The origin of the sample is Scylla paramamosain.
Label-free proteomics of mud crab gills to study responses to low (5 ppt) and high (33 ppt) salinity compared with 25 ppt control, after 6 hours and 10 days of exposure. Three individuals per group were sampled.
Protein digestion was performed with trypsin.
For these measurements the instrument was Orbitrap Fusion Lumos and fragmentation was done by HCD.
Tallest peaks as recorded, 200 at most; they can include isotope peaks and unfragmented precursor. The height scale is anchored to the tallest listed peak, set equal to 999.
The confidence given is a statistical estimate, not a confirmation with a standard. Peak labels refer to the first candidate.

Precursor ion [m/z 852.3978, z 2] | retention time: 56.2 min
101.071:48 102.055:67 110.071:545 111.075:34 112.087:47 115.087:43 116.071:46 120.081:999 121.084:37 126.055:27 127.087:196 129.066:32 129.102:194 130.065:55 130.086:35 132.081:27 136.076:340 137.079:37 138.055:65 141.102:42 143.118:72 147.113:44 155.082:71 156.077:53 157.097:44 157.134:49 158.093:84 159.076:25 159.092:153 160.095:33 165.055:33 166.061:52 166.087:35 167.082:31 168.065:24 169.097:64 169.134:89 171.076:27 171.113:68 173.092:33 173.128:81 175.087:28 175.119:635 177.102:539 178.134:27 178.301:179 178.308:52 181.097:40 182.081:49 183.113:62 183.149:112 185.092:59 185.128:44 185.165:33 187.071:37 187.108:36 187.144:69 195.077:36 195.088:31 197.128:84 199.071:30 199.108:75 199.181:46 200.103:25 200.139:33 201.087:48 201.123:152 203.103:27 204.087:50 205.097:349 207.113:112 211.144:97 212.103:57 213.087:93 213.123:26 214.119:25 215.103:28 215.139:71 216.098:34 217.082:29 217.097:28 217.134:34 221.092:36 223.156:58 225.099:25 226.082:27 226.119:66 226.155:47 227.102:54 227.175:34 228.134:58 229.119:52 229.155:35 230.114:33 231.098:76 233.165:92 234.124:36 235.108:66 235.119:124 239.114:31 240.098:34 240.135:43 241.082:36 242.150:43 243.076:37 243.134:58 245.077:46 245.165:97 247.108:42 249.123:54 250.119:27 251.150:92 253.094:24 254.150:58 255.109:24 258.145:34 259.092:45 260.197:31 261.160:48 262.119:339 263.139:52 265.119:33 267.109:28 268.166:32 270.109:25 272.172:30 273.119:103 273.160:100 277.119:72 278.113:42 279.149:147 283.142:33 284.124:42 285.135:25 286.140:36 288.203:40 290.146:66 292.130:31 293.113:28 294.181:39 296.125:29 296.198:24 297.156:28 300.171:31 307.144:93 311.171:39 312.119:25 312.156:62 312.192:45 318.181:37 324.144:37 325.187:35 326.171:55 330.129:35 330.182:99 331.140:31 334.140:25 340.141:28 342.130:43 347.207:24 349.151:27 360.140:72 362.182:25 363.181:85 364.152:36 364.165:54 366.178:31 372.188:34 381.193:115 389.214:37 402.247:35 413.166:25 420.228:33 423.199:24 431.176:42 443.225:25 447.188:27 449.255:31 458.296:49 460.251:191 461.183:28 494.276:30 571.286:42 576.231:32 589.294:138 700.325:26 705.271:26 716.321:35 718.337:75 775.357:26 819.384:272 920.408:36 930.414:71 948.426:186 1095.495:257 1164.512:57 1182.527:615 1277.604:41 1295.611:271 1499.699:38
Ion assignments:
* 120.081 = imm. F
* 175.119 = y1
* 1182.527 = y10
* 177.102 = a2
* 205.097 = b2
* 262.119 = b3
* 819.384 = y7
* 1295.611 = y11
* 1095.495 = y9
* 460.251 = y4
* 948.426 = y8
* 201.123 = internal-LS
* 589.294 = y5
* 207.113 = internal-SF-CO
* 273.119 = y2-NH3
* 213.087 = internal-ET-H2O
* 233.165 = internal-FL-CO
* 158.093 = y1-NH3
* 173.128 = internal-LS-CO
* 231.098 = internal-ET
* 718.337 = y6
* 277.119 = internal-FE
* 143.118 = internal-AV-CO
* 360.140 = internal-ETE
* 930.414 = y8-H2O
* 171.113 = internal-AV
* 102.055 = imm. E
* 235.108 = internal-SF
* 290.146 = y2
* 183.113 = internal-LS-H2O
* 1164.512 = y10-H2O
* 249.123 = internal-FE-CO
* 261.160 = internal-FL
* 201.087 = internal-EA
* 112.087 = imm. R-NH3
* 259.092 = internal-EE
* 342.130 = internal-ETE-H2O
* 431.176 = internal-TEEA
* 571.286 = y5-H2O
* 1277.604 = y11-H2O
* 1499.699 = y13
* 318.181 = internal-GFL
* 121.084 = imm. F iso1
* 389.214 = y3
* 286.140 = internal-AVD
* 364.152 = internal-SFE
* 241.082 = internal-EE-H2O
* 234.124 = a3
* 187.108 = internal-VD-CO
* 330.129 = internal-EEA
* 372.188 = y3-NH3
* 173.092 = internal-EA-CO
* 215.103 = internal-VD
* 217.097 = internal-SF-H2O
* 203.103 = internal-ET-CO
* 700.325 = y6-H2O
* 312.119 = internal-EEA-H2O
* 443.225 = y4-NH3
Interpretation: GFGFLSFETEEAVDR
Chance of being right: 99%
Alternative assignments: none in contention
Calculated mass: 1702.7839 Da
Mass error: -1.7 ppm
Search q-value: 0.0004
Source protein: RRM domain-containing protein (O3P69_005910, A0AAW0U595)
Residues the ladder does not order: G1-F2